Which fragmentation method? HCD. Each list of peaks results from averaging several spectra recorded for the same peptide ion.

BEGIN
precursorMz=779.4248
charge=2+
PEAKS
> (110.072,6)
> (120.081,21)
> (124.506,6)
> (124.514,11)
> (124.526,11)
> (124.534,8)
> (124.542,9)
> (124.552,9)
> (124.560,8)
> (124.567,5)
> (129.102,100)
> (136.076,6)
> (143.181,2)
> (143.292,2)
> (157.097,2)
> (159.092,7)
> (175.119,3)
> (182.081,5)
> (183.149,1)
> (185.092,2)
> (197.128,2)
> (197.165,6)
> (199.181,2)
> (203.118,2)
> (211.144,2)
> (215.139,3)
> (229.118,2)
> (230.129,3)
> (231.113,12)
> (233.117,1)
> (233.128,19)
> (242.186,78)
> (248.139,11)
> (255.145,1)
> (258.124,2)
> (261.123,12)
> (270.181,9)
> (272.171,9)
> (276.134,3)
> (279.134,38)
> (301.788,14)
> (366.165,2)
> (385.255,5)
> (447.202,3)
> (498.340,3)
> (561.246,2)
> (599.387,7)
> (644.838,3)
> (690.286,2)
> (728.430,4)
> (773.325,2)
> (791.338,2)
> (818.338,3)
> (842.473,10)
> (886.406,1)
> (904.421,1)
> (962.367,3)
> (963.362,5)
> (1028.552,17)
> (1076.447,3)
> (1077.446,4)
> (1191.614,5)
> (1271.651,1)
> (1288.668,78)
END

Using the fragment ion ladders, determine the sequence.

Precursor neutral mass is 1556.835 Da (m/z 779.4248, charge state 2+).

Stepping through the y ions from the C-terminus, beginning from water plus a proton (19.018):
y1 175.119: +156.101 = R
y2 272.171: +97.052 = P
y3 385.255: +113.084 = L/I
y4 498.340: +113.085 = L/I
y5 599.387: +101.047 = T
y6 728.430: +129.043 = E
y7 842.473: +114.043 = N
y8 1028.552: +186.079 = W
y9 1191.614: +163.062 = Y
y10 1288.668: +97.054 = P
Last y ion to whole peptide (MH+): 269.17 = a gap that could be L/I + R

From a start of one proton (1.007), the b ions read from the N-terminal end:
b(n) 157.097: +156.090 = a gap that could be R, or G + V
b(n) 270.181: +113.084 = L/I

These singly charged ions give only part of the sequence: [156.090]LPYWNETLLPR. I and L are not distinguished.

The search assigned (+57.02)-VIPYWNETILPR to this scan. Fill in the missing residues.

The gap of 156.090 is (+57.02)-V, calculated 156.090.
The peptide's calculated mass is 1556.835 Da.

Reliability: 99%
Peak labels: a1+ at 129.10, imm Y at 136.08, b1+ at 157.10, imm W at 159.09, y1+ at 175.12, int(IP-CO) at 183.15, int(TI-H2O) at 197.13, int(IP) at 211.14, int(TI) at 215.14, int(PY-CO) at 233.13, a2+ at 242.19, y2-NH3+ at 255.15, int(PY) at 261.12, b2+ at 270.18, y2+ at 272.17, y3+ at 385.26, int(PYW) at 447.20, y4+ at 498.34, int(PYWN) at 561.25, y5+ at 599.39, y10++ at 644.84, int(PYWNE) at 690.29, y6+ at 728.43, int(PYWNET) at 791.34, y7+ at 842.47, y8+ at 1028.55, y9+ at 1191.61, y10-NH3+ at 1271.65, y10+ at 1288.67